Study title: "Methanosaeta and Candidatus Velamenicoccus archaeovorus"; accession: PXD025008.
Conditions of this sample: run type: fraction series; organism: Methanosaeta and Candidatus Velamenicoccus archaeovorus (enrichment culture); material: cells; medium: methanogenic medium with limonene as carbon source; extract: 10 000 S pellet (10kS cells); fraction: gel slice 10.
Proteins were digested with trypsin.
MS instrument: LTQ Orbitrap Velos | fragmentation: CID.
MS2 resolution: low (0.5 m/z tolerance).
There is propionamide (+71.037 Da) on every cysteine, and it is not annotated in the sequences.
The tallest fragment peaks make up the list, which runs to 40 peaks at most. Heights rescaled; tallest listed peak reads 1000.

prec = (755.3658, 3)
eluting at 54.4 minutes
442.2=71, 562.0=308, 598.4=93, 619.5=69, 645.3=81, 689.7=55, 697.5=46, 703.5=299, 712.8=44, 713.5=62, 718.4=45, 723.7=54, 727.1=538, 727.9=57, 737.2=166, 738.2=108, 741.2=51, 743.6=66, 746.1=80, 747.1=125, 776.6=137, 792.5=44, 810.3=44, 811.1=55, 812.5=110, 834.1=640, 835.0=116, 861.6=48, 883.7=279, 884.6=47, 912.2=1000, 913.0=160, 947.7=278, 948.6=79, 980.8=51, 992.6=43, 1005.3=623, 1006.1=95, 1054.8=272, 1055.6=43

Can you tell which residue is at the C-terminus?
R (arginine).

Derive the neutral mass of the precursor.
In daltons, 2263.076, from (m/z − 1.00728) × 3.

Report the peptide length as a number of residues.
21 residues long.

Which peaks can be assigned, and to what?
645.3 is y5 | 792.5 is y6 | 727.1 is y12^2 | 776.6 is y13^2 | 834.1 is y14^2 | 883.7 is y15^2 | 912.2 is y16^2 | 947.7 is y17^2 | 1005.3 is y18^2 | 1054.8 is y19^2 | 703.5 is y19^3 | 442.2 is b5 | 598.4 is b7 | 713.5 is b8 | 812.5 is b9 | 737.2 is b15^2

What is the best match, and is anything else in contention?
GVVDAGVDVPHSPEIFPDEER
Match confidence: firm

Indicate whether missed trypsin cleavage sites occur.
Missed cleavages: none.

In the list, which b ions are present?
b5, b7, b8, b9 and b15.

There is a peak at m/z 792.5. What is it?
The peak at m/z 792.5 is assigned to y6, which represents the last 6 residues (FPDEER), charge 1+.